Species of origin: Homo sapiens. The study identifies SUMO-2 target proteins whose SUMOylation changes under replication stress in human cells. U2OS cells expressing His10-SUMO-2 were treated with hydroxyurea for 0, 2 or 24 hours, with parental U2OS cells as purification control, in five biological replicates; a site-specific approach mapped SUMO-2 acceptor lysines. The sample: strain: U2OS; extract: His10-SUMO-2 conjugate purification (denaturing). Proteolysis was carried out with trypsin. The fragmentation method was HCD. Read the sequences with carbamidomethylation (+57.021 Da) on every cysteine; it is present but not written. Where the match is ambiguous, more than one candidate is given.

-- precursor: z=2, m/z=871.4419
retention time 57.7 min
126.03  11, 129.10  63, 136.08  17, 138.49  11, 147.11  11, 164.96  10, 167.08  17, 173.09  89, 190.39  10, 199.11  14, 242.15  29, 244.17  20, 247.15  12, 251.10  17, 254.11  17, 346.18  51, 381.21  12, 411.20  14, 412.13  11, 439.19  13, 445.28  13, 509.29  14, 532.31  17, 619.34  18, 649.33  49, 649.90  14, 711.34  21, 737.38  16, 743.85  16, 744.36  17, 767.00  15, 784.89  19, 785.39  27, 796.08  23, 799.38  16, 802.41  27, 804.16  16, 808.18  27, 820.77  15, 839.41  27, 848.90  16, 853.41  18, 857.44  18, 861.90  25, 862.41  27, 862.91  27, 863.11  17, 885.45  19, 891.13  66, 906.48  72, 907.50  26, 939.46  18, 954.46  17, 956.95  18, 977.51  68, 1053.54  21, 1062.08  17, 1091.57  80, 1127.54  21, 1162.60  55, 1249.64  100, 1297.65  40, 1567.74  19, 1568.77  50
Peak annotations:
mz,ion
147.11,y1+
445.28,y4+
532.31,y5+
619.34,y6+
906.48,y9+
977.51,y10+
1091.57,y11+
1162.60,y12+
1249.64,y13+
251.10,b2+
129.10,y1-H2O+
737.38,y15-NH3++
346.18,b3-H2O+
862.41,parent-NH3++
136.08,immonium Y
Peptide call: YSLQSANASSLSSGQLK selected as M+1, probable, 90%
Backbone bonds with an ion: 10 of 16
Protein: Activity-dependent neuroprotector homeobox protein (ADNP, Q9H2P0)
Measured neutral mass: 1740.869 Da (M+1 peak)
Residues whose order the peaks leave open: Y1-S2, L3-Q4, S9-L11, G14-L16